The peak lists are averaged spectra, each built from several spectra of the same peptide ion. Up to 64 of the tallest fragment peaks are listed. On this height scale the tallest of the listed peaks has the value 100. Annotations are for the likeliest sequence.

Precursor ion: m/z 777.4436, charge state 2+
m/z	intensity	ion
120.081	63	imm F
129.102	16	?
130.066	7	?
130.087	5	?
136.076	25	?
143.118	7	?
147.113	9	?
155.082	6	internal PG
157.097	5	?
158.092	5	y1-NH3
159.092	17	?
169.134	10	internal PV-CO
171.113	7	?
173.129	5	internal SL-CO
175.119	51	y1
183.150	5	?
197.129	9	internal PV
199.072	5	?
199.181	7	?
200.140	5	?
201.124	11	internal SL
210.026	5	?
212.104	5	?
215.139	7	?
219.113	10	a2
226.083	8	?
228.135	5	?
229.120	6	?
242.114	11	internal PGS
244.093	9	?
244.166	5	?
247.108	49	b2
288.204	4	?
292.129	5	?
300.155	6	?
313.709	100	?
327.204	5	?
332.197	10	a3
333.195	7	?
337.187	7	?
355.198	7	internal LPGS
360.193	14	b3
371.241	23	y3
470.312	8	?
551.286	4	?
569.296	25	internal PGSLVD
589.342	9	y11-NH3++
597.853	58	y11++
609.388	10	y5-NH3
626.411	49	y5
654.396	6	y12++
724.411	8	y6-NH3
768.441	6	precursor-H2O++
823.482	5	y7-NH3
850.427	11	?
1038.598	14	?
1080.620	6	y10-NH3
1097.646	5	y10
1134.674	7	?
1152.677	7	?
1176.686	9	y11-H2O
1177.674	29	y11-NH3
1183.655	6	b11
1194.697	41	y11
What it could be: {"(fo)-AFLPGSLVDVRPVR": "fairly confident, 90%"}
Formula: C71H116N20O19
Explained intensity: 61%
Bonds covered: 6 of 13
From protein: Small ribosomal subunit protein bS1 (rpsA, P0AG67)
Species: Escherichia coli

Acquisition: Species of origin: Escherichia coli. Precursor fragmentation: HCD.